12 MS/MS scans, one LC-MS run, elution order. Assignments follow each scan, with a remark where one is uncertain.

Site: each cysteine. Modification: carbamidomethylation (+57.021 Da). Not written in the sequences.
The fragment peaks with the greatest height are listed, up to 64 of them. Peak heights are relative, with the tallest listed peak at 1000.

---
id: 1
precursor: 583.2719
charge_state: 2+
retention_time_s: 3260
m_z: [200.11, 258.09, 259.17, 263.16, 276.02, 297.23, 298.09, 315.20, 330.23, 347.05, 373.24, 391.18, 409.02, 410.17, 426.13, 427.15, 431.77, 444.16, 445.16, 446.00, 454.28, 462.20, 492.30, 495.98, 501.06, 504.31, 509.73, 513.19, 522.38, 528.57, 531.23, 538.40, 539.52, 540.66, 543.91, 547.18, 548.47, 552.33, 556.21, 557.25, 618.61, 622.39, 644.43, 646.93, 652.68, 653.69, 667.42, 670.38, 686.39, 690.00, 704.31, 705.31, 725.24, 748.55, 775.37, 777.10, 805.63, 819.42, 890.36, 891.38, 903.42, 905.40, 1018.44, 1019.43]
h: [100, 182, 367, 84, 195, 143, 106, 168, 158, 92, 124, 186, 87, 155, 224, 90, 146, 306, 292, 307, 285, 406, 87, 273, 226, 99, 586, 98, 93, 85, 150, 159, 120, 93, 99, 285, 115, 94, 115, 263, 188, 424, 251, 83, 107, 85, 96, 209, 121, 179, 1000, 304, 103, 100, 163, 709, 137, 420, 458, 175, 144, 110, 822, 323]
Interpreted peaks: 276.02: y2 | 347.05: y3 | 704.31: y6 | 775.37: y7 | 903.42: y8 | 1018.44: y9 | 263.16: b2 | 391.18: b3 | 819.42: b7 | 890.36: b8 | 258.09: y2-H2O | 373.24: b3-H2O | 444.16: b4-H2O | 557.25: b5-H2O | 462.20: y4 or b4 | 509.73: y9++ or b9++ | 705.31: y6 isotope | 891.38: b8 isotope | 1019.43: y9 isotope
Interpretation: FDKAIEDAQE [0.98]

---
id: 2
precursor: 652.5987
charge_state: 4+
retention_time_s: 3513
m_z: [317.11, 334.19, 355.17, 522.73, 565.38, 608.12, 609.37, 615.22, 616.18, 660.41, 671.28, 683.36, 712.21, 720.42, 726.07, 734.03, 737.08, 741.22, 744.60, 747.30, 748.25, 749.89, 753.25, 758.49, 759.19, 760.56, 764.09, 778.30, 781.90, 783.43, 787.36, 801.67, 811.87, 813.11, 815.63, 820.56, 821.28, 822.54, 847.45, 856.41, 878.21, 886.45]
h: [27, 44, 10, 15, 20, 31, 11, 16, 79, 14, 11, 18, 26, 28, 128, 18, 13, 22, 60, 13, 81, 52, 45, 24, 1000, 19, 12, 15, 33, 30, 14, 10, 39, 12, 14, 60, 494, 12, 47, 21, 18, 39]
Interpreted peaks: 334.19: y2 | 712.21: b12++ | 726.07: b19+++ | 759.19: b20+++
Interpretation: FYKKKGKWAAVDAAQKPEQVWE [0.90]

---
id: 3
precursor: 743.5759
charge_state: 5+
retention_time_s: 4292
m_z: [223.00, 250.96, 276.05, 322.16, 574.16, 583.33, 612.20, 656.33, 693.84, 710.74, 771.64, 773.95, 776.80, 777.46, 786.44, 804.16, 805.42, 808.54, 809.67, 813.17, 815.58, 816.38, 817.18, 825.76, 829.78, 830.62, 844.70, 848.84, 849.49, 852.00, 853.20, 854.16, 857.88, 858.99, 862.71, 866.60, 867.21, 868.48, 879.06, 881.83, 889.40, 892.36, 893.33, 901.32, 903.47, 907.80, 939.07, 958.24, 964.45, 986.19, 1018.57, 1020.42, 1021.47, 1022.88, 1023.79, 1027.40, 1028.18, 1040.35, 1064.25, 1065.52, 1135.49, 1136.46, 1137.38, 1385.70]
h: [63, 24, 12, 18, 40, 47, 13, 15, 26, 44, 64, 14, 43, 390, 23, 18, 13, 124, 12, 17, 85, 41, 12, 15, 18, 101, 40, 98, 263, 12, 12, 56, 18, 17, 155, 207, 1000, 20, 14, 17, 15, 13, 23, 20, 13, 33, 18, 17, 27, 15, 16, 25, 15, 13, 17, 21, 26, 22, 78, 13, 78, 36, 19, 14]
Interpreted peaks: 777.46: y21+++ | 815.58: y22+++ | 250.96: b2 | 808.54: y15-H2O++ | 223.00: a2
Interpretation: SYAYSLRNSLDDPNLKDKVDASDKETVDKAVKE [0.90]

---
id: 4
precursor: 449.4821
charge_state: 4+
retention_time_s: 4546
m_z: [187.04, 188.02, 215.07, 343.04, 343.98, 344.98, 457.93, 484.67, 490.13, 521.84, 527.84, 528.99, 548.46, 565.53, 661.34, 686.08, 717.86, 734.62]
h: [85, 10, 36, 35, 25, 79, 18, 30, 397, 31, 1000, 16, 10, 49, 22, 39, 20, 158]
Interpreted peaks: 686.08: y10++ | 734.62: y11++ | 490.13: y11+++ | 527.84: y12+++ | 565.53: y13+++ | 215.07: b2 | 187.04: a2
Interpretation: TLIPFQKDFYKEHE [0.90]

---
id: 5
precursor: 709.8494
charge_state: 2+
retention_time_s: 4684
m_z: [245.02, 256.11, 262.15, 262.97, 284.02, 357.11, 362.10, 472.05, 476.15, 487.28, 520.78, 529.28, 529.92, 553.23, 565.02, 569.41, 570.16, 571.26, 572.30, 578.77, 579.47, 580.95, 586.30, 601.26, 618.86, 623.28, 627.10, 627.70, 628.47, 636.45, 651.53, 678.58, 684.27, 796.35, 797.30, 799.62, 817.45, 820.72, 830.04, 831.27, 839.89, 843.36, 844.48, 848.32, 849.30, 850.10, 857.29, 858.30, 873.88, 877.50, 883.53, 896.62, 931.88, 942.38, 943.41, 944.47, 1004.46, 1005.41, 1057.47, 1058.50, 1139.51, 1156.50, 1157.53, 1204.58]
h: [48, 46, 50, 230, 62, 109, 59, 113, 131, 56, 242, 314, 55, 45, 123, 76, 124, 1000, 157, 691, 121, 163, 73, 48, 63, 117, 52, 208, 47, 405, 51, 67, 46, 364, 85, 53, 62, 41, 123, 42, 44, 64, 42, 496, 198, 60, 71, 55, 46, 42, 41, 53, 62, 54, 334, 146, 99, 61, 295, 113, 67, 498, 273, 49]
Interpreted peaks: 262.97: y2 | 362.10: y3 | 476.15: y4 | 623.28: y5 | 848.32: y7 | 1004.46: y8 | 1204.58: y10 | 571.26: b5 | 796.35: b7 | 943.41: b8 | 1057.47: b9 | 529.28: b9++ | 1156.50: b10 | 578.77: b10++ | 636.45: b11++ | 245.02: y2-H2O | 284.02: b3-H2O | 553.23: b5-H2O | 1139.51: b10-NH3 | 572.30: b5 isotope | 797.30: b7 isotope | 849.30: y7 isotope | 944.47: b8 isotope | 1005.41: y8 isotope | 1058.50: b9 isotope | 1157.53: b10 isotope
Interpretation: VDSLRPQFNVDE [0.99]

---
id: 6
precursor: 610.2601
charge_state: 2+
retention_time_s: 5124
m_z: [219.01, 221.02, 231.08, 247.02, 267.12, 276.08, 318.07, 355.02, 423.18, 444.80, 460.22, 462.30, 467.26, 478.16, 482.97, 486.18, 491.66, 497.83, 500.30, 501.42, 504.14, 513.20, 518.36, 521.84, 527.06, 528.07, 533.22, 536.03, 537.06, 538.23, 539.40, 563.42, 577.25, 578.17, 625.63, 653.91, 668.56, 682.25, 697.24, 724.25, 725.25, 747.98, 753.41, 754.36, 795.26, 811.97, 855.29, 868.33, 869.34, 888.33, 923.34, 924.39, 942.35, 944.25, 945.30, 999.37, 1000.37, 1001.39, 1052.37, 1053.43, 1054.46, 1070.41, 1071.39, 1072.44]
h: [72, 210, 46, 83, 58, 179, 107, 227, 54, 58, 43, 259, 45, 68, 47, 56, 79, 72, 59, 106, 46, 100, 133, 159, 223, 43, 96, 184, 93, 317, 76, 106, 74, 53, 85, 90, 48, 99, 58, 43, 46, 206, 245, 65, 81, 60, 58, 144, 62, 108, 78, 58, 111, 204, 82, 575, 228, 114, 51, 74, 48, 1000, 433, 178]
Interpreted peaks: 221.02: y2 | 682.25: y6 | 944.25: y8 | 1072.44: y9 | 276.08: b2 | 423.18: b3 | 538.23: b4 | 753.41: b6 | 868.33: b7 | 999.37: b8 | 1070.41: b9 | 577.25: y5-H2O | 1052.37: b9-H2O | 1053.43: b9-NH3 | 539.40: b4 isotope | 754.36: b6 isotope | 869.34: b7 isotope | 945.30: y8 isotope | 1000.37: b8 isotope | 1071.39: b9 isotope
Interpretation: FKFDSQDMAM [0.99]

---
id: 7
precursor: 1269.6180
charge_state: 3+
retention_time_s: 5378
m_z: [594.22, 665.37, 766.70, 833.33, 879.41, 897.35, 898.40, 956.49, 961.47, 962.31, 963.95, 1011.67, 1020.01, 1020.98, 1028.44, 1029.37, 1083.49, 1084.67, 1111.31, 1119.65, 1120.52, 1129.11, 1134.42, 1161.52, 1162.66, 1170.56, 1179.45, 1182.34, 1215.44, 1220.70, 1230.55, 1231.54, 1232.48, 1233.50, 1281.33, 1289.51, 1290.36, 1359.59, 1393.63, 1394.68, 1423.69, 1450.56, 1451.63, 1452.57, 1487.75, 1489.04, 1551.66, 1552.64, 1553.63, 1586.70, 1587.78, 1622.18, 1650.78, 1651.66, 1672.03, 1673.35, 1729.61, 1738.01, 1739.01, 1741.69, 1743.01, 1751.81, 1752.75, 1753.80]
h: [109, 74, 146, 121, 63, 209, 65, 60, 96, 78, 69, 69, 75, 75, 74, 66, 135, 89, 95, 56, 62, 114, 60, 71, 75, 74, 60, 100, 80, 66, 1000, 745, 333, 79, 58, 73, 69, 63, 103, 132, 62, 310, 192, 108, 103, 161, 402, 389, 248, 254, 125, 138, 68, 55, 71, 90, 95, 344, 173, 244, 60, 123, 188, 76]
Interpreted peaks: 833.33: y7 | 961.47: y8 | 1230.55: y11 | 1393.63: y12 | 1450.56: y13 | 1551.66: y14 | 1650.78: y15 | 1751.81: y16 | 1111.31: y20++ | 1489.04: y27++ | 1359.59: b13 | 1586.70: b15 | 1028.44: b19++ | 1672.03: b32++ | 1119.65: b21-H2O++ | 1487.75: b14 or b28++ | 1231.54: y11 isotope | 1451.63: y13 isotope | 1552.64: y14 isotope | 1587.78: b15 isotope | 1651.66: y15 isotope
Interpretation: VVKPATM[+15.9949]SNNAETQVNQNITVTGYPGDKPVATMWE [0.90]

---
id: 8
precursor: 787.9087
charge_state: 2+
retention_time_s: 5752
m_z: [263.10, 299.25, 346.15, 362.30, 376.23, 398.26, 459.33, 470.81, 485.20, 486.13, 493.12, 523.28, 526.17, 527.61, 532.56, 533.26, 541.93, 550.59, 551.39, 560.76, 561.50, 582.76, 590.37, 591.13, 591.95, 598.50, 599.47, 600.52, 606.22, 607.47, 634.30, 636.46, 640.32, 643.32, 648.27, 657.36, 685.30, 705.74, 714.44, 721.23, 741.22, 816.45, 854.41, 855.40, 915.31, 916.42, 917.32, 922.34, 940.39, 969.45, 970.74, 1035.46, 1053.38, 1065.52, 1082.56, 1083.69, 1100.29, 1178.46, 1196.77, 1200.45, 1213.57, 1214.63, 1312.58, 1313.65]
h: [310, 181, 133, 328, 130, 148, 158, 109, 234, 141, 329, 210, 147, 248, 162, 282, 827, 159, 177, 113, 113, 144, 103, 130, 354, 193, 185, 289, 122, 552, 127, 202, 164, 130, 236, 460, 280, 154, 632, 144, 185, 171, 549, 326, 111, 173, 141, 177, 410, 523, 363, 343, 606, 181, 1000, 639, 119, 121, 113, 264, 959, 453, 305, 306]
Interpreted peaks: 263.10: y2 | 493.12: y4 | 606.22: y5 | 721.23: y6 | 398.26: b4 | 526.17: b5 | 640.32: b6 | 741.22: b7 | 854.41: b8 | 969.45: b9 | 485.20: b9++ | 1082.56: b10 | 541.93: b10++ | 1213.57: b11 | 607.47: b11++ | 1312.58: b12 | 714.44: b13++ | 1065.52: b10-NH3 | 855.40: b8 isotope | 1083.69: b10 isotope | 1214.63: b11 isotope | 1313.65: b12 isotope
Interpretation: INAVKNTLDLMVDE [0.99]

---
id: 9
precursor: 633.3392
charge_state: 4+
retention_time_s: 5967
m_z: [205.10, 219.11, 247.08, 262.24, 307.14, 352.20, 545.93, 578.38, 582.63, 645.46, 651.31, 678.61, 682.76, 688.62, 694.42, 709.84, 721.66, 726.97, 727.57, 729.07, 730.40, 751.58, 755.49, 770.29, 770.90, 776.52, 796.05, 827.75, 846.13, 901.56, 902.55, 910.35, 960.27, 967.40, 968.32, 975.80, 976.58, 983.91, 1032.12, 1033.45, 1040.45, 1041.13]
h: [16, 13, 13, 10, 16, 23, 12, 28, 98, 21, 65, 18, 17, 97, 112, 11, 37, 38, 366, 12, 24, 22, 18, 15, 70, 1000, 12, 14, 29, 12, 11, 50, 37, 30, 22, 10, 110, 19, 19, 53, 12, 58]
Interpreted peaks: 770.90: y13++ | 694.42: y18+++ | 776.52: y20+++ | 352.20: b3
Interpretation: GFFVEPTVLLSKNPKHDIFVNE [0.90]

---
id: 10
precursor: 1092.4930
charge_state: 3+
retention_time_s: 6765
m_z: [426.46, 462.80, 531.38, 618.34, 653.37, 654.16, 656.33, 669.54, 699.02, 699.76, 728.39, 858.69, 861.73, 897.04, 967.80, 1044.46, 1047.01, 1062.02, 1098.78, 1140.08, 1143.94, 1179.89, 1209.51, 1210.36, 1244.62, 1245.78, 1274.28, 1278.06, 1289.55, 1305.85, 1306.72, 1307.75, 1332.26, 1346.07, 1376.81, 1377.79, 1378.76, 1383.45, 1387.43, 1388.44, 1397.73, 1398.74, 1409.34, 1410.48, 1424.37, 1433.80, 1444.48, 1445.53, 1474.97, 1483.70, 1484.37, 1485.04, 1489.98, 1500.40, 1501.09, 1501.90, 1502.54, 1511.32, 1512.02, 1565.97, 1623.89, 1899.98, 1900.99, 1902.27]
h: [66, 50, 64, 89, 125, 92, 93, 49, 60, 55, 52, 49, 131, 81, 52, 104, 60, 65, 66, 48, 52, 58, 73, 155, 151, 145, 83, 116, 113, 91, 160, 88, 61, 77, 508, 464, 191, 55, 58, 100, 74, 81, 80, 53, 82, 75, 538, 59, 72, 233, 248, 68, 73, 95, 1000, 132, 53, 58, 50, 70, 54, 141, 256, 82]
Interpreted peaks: 1244.62: y11 | 1899.98: y17 | 1209.51: y23++ | 858.69: b8 | 1305.85: b13 | 653.37: b13++ | 1376.81: b14 | 1387.43: b27++ | 1500.40: b29++ | 728.39: b15-H2O++ | 1245.78: y11 isotope | 1377.79: b14 isotope
Interpretation: [-17.0265]-QQAPPPQQPAHAAAPAQDDEPDDDIDALIEE [0.60]

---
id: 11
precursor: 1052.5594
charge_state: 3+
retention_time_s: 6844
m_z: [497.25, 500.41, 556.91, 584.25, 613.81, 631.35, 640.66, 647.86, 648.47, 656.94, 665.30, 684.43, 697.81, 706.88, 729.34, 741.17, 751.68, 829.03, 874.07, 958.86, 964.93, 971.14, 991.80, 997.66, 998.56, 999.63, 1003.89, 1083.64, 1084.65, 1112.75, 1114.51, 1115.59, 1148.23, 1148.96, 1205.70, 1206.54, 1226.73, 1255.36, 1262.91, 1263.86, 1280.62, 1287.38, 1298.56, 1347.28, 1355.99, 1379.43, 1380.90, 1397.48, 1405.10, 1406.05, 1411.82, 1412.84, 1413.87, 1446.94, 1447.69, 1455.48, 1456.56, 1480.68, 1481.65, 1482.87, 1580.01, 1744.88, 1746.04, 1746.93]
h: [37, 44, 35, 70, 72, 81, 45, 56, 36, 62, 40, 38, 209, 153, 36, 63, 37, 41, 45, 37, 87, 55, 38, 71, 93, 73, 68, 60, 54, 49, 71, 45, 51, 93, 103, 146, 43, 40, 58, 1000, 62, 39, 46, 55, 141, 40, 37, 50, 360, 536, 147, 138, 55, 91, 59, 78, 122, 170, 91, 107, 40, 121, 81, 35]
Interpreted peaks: 631.35: y6 | 1744.88: y16 | 497.25: b5 | 584.25: b6 | 500.41: b10++ | 1112.75: b11 | 556.91: b11++ | 656.94: b13++ | 1411.82: b14 | 706.88: b14++ | 1083.64: b21++ | 1148.23: b22++ | 1205.70: b23++ | 1405.10: b27++ | 1455.48: b28++ | 1482.87: y14-H2O | 1406.05: y27-H2O++ | 1412.84: b14 isotope | 1746.04: y16 isotope
Interpretation: AVRAVSPGNFILSVPFPAKTLEDDPSVTVE [0.90]

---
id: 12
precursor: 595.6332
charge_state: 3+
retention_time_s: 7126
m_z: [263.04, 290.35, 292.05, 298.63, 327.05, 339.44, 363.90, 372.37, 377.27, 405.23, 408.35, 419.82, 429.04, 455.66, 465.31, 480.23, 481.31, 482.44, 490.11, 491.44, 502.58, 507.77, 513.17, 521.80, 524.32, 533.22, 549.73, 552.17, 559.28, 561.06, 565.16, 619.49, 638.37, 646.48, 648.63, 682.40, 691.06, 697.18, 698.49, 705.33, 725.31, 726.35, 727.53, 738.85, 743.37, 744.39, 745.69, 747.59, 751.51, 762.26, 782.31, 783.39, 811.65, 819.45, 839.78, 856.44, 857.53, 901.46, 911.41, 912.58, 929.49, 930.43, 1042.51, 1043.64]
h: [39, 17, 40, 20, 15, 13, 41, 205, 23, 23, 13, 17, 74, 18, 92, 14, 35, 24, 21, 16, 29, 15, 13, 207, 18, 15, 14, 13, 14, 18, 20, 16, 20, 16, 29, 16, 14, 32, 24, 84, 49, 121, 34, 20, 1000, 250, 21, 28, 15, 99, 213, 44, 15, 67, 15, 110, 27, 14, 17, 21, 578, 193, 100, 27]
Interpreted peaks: 263.04: y2 | 490.11: y4 | 743.37: y6 | 372.37: y6++ | 856.44: y7 | 747.59: y12++ | 292.05: b2 | 405.23: b3 | 782.31: b6 | 929.49: b7 | 465.31: b7++ | 1042.51: b8 | 521.80: b8++ | 648.63: b10++ | 705.33: b11++ | 762.26: b12++ | 819.45: b13++ | 725.31: y6-H2O | 726.35: y6-NH3 | 727.53: y6-NH3 isotope | 744.39: y6 isotope | 783.39: b6 isotope | 857.53: y7 isotope | 930.43: b7 isotope | 1043.64: b8 isotope
Interpretation: YQIVDYFLPRLNDE [0.99]

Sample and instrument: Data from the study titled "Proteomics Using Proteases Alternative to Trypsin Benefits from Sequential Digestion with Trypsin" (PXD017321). The biological material was derived from Schizosaccharomyces pombe OY26. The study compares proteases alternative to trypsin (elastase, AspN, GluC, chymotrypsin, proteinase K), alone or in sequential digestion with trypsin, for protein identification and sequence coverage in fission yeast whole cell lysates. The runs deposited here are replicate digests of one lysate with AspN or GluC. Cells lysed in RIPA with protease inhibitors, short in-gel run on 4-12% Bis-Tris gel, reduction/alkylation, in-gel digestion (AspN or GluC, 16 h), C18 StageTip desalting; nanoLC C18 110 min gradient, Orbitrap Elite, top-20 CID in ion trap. Protein cleavage by Glu-C. Which instrument and fragmentation? LTQ Orbitrap Elite and CID. The fragment scans are low resolution (about ±0.5 m/z).